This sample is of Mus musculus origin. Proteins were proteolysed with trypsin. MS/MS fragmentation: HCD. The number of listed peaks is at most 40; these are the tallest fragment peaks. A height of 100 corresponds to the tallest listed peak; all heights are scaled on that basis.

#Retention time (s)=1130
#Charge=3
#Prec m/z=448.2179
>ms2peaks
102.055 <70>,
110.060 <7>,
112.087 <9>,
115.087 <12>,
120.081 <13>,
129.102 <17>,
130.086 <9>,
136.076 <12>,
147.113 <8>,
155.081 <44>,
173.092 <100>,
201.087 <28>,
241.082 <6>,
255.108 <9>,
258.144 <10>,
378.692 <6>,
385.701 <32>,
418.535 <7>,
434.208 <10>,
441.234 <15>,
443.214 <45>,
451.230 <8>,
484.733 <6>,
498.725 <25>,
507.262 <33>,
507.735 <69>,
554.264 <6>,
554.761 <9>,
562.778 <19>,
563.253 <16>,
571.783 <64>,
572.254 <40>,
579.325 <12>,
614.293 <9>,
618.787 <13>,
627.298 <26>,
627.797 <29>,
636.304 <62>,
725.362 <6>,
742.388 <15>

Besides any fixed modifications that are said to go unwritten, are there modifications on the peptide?
None.

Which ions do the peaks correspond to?
147.113 y1 +K; 579.325 y4 +FRE; 742.388 y5 +Y; 507.262 y7++ +DR; 571.783 y8++ +E; 636.304 y9++ +E; 201.087 b2 +AE; 129.102 y1-H2O; 130.086 y1-NH3; 258.144 y2-H2O; 725.362 y5-NH3; 441.234 y6-NH3++; 562.778 y8-H2O++; 627.298 y9-H2O++; 627.797 y9-NH3++; 173.092 a2; 102.055 imm(E); 112.087 imm(R-NH3); 120.081 imm(F); 136.076 imm(Y)

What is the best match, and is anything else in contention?
AEEDRYFREK (0.99)

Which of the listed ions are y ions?
y1, y4, y5, y7, y8 and y9.

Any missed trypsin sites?
The missed-cleavage count is 2, with no cut after R5 and R8.